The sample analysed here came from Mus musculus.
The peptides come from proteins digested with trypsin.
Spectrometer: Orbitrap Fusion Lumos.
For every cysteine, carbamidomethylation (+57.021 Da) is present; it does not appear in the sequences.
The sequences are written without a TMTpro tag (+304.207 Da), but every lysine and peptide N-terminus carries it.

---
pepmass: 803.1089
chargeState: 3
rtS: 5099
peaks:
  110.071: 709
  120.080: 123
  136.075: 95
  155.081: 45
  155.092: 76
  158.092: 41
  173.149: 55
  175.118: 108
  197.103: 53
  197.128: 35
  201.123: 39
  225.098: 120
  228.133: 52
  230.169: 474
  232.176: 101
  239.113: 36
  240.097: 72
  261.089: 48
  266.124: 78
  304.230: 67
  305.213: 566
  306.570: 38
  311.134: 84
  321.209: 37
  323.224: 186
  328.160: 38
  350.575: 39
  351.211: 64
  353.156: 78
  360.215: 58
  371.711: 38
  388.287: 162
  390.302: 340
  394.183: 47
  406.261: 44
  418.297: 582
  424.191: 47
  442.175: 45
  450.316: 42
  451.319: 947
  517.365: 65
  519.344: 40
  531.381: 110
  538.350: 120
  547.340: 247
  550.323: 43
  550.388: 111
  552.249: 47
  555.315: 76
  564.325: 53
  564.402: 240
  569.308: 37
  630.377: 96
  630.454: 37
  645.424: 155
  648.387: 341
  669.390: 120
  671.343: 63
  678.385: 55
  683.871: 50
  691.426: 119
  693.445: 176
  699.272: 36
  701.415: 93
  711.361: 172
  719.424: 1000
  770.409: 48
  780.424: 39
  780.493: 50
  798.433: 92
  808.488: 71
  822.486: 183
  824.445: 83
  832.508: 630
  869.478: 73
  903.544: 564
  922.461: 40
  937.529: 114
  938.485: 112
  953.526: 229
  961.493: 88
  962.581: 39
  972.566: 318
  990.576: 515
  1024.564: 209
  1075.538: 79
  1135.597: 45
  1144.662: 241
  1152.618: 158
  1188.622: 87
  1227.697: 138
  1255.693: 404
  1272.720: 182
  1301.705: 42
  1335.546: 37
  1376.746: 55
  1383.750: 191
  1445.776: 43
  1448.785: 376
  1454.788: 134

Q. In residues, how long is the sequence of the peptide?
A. Number of residues: 16.

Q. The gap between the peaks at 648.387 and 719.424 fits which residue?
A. For a gap of 71.037, the match is alanine (A), with residue mass 71.037.

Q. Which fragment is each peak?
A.
ion	m/z
y1	451.319
y2	564.402
y3	693.445
y4	822.486
y5	953.526
y6	1024.564
y7	1152.618
b1	418.297
b2	547.340
b3	648.387
b4	719.424
b5	832.508
b6	903.544
b7	990.576
b8^2+	564.325
b9	1255.693
b10	1383.750
b11	1454.788
b14^2+	922.461
y7-17	1135.597
b3-18	630.377
b4-18	701.415
b7-18	972.566
b8-18^2+	555.315
b10-17^2+	683.871
a1	390.302
a2	519.344
a4	691.426
a7	962.581
a9	1227.697
int SH-28	197.103
int SH	225.098
int ME	261.089
int HQ	266.124
int QQA	328.160
int SHQ	353.156
int HQQ	394.183
int ASHQ	424.191
Imm-H	110.071
intact tag	305.213

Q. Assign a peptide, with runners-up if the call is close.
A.
#1 LETAIASHQQAMEELK (prob. 0.99)